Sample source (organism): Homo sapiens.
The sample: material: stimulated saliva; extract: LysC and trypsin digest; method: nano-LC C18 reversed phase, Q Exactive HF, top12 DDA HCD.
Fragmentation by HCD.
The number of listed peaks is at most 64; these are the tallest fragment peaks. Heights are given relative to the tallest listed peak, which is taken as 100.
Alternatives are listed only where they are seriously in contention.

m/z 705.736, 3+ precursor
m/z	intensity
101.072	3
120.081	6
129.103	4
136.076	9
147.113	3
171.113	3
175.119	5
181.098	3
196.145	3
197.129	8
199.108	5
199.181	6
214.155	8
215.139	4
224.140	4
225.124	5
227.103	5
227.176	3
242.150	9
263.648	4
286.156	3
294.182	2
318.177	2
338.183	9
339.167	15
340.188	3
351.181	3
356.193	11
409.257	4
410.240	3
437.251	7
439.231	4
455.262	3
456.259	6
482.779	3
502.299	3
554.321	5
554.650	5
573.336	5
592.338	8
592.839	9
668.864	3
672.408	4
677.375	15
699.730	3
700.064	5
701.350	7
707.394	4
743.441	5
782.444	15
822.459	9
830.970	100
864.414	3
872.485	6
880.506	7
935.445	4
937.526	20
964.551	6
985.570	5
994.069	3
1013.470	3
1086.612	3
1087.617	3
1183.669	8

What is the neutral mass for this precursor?
2114.186 Da, the result of (m/z minus 1.00728) times 3.

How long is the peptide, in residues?
Length: 19 residues.

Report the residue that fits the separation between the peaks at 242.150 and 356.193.
Spacing 114.043 -> asparagine (N), residue mass 114.043.

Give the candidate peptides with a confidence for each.
QLNVPPLPPRGFPFVPPSR
Confidence: almost certain, 99%
Also possible: nothing close

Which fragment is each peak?
175.119: y1
456.259: y4
677.375: y12^2+
782.444: y14^2+
830.970: y15^2+
880.506: y16^2+
937.526: y17^2+
994.069: y18^2+
242.150: b2
356.193: b3
455.262: b4
439.231: y4-NH3
668.864: y12-NH3^2+
822.459: y15-NH3^2+
224.140: b2-H2O
225.124: b2-NH3
338.183: b3-H2O
339.167: b3-NH3
437.251: b4-H2O
101.072: a1
214.155: a2
699.730: p-H2O^3+
700.064: p-NH3^3+
197.129: internal VP
294.182: internal VPP
502.299: internal PPLPP
120.081: immonium F

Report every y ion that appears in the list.
y1, y4, y12, y14, y15, y16, y17 and y18.

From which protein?
Proline-rich protein 27 (PRR27, Q6MZM9), residues 98 to 116.

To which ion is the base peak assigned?
You are looking at y15^2+ at m/z 830.970, which corresponds to the last 15 residues (PPLPPRGFPFVPPSR), charge 2+.

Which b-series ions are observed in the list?
b2, b3 and b4.